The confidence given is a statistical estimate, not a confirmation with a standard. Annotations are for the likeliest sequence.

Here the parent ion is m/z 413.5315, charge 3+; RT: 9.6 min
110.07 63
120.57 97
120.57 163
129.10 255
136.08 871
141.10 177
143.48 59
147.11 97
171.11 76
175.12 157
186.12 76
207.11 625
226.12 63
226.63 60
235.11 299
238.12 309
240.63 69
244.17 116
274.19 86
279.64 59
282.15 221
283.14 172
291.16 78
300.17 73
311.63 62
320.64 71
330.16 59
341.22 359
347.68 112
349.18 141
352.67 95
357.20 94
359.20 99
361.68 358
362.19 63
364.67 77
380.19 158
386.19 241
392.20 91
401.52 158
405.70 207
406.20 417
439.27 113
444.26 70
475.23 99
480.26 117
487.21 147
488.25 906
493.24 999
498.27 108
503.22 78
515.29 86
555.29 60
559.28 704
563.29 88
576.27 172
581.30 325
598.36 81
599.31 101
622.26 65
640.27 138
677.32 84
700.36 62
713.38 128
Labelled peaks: {"y1": 175.12, "y3": 349.18, "y4": 406.20, "y5": 493.24, "y6": 640.27, "y6++": 320.64, "b2": 300.17, "b4": 498.27, "b5": 599.31, "y5-H2O": 475.23, "y5-H2O++": 238.12, "y6-CH4SO": 576.27, "y6-H2O": 622.26, "y6-H2O++": 311.63, "y7-CH4SO": 677.32, "b2-NH3": 283.14, "b3-NH3": 380.19, "b4-H2O": 480.26, "b4-H2O++": 240.63, "b5-H2O": 581.30, "b5-H2O++": 291.16, "b6-H2O++": 364.67, "precursor-CH4SO+++": 392.20}
ID: K(cam)NPTTM(ox)SGSSR - about even, 55% or (cam)-KNPTTM(ox)SGSSR - less likely, 30%
These differ only in where the modification sits.
Species: Caenorhabditis elegans | Observed mass: 1237.573 Da

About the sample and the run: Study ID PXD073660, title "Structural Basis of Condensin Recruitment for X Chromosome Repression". Species: Caenorhabditis elegans. Sample details: treatment: BS3 cross-linking; dose: 0.5 mM BS3; extract: in-gel trypsin digest of cross-linked bands. Protease used: trypsin. Note that the instrument was Orbitrap Ascend.